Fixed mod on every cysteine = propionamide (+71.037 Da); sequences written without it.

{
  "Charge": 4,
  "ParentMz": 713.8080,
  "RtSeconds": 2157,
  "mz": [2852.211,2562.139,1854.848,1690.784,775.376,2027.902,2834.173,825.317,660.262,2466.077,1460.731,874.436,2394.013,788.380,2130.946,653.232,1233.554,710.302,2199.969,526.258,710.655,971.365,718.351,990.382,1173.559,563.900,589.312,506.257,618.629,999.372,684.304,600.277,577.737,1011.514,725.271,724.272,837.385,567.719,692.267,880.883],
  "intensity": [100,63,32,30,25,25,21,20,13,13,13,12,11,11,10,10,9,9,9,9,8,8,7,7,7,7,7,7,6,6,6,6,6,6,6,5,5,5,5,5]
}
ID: CDPHEATCYDDGKTYHVGEQWQK
Confidence: confident, 99%
Mods: only the fixed ones | Molecular formula: C122H174N34O42S2 | Bond coverage: 13 of 22 | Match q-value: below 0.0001 | Protein's organism: Homo sapiens | Order not fixed by the main ion series: C1-P3, H4-E5, G12-Y15, Q20-K23
Assignments:
- parent, 2852.211
- y14, 1690.784
- y6, 775.376
- y16, 2027.902
- b7, 825.317
- b16+++, 660.262
- y20, 2466.077
- y12, 1460.731
- y7, 874.436
- y13++, 788.380
- b5, 653.232
- y20++, 1233.554
- y18, 2199.969
- y5, 718.351
- y4, 589.312
- y8++, 506.257
- y15+++, 618.629
- b8, 999.372
- y8, 1011.514
- b6, 724.272
- y14-NH3++, 837.385

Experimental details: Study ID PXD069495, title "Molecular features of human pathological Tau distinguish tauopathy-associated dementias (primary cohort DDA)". Organism(s): Homo sapiens. Experimental condition: material: cerebral cortex; clinical group: Alzheimer disease; extract: sarkosyl-insoluble fraction. Cleavage enzyme: trypsin. Mass spectrometer: timsTOF Pro.